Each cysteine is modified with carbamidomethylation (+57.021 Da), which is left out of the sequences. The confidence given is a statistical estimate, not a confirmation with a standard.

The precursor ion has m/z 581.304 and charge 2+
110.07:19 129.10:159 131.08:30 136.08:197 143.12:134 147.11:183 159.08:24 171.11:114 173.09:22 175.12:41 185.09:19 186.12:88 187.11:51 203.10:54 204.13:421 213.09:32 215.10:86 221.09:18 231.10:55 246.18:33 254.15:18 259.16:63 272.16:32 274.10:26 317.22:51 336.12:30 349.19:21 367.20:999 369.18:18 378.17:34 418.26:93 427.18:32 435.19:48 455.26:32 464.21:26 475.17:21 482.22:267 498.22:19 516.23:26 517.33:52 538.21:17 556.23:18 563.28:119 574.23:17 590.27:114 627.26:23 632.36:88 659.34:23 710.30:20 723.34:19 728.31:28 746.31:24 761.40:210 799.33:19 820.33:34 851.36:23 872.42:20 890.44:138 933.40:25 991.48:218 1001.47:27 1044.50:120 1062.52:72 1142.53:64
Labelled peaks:
mz,ion
129.10,y1-H2O
143.12,a2
147.11,y1
171.11,b2
246.18,y2
254.15,b3-H2O
272.16,b3
317.22,y3
418.26,y4
475.17,TEED internal
517.33,y5
627.26,b6-H2O
632.36,y6
761.40,y7
872.42,y8-H2O
890.44,y8
991.48,y9
1044.50,y10-H2O
1062.52,y10
Possible peptides:
- VATEEDVTAVK	secure
Mods: none
Formula: C49H84N12O20
Calculated mass: 1160.5925 Da
Intensity explained: 34%
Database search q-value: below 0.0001
From protein: PLAT domain-containing protein (g.26297, A0A1B6GYP9)
Stretches of unproven order: none

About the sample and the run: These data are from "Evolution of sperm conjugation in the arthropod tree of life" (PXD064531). Experimental condition: organism: Cuerna striata; material: spermatostyles (pooled from several males); extract: SDS-PAGE gel slice, in-gel tryptic digest; fraction: gel slice 3. The protease here was trypsin. Which instrument? Orbitrap Fusion Lumos.